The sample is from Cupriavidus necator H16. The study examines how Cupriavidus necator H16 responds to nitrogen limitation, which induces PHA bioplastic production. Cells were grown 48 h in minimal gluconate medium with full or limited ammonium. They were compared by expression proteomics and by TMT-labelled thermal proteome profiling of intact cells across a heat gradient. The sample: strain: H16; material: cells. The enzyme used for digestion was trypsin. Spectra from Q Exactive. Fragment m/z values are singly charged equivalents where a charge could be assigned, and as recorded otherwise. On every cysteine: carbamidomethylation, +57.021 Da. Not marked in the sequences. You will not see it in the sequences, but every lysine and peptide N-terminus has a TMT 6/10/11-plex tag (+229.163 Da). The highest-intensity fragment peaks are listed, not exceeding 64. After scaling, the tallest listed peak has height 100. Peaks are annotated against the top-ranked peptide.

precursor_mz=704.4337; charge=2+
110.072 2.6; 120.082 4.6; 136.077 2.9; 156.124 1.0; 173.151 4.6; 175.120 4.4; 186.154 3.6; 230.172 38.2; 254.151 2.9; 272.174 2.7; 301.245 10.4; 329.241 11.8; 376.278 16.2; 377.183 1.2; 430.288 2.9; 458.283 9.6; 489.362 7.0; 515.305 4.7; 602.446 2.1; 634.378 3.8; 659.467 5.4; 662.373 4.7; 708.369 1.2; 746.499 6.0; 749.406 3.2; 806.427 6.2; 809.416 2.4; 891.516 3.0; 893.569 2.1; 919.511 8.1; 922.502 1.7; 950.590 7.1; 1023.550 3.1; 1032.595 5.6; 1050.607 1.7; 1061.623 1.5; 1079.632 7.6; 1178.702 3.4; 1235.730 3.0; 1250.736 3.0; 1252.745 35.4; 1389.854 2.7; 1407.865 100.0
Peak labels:
* 376.28 = y1 +K
* 489.36 = y2 +L
* 602.45 = y3 +L
* 659.47 = y4 +G
* 746.50 = y5 +S
* 893.57 = y6 +F
* 950.59 = y7 +G
* 1079.63 = y8 +E
* 329.24 = b1 +V
* 458.28 = b2 +E
* 515.31 = b3 +G
* 662.37 = b4 +F
* 749.41 = b5 +S
* 806.43 = b6 +G
* 919.51 = b7 +L
* 1032.60 = b8 +L
* 1061.62 = y8-18
* 301.25 = a1
* 430.29 = a2
* 634.38 = a4
* 891.52 = a7
* 1407.87 = prec
* 120.08 = imm(F)
* 230.17 = tag ion
Sequences that fit: {"VEGFSGLLK": "99%"}
Modifications: only the fixed ones | Molecular formula: C60[13C]8H112N12[15N]2O17 | Precursor mass error: -0.7 ppm | Share of listed intensity explained: 76% | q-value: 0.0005 | Protein match: Phosphopantetheine adenylyltransferase (coaD, Q0KEQ3) | Protein's organism: Cupriavidus necator | Neutral mass: 1406.853 Da | Residues whose order the peaks leave open: none